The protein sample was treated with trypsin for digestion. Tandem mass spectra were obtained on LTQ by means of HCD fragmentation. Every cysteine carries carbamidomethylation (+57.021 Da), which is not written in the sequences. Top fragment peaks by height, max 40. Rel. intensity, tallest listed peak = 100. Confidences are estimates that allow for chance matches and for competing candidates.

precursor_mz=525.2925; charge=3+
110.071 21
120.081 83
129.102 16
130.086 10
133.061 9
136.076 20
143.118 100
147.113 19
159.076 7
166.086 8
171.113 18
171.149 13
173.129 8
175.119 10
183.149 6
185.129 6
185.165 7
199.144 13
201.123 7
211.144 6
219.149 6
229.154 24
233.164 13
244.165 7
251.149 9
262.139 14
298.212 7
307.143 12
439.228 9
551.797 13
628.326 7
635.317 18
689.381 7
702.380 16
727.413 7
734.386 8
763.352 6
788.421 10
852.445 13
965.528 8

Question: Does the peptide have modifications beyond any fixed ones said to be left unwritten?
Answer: No modifications to list.

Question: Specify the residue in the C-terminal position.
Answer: Lysine, i.e. K.

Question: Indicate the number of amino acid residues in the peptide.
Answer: 14 residues long.

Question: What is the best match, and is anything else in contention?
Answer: GITSLHLYTLNVDK - 0.99

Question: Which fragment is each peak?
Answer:
  143.118 a(2)+
  110.071 H immonium
  136.076 Y immonium
  147.113 y(1)+
  171.113 b(2)+
  129.102 y(1)-H2O+
  702.380 y(12)++
  262.139 y(2)+
  551.797 y(9)++
  852.445 y(7)+
  130.086 y(1)-NH3+
  439.228 internal TSLH
  251.149 internal LH
  965.528 y(8)+
  173.129 internal SL-CO
  689.381 y(6)+
  244.165 a(3)+
  201.123 internal SL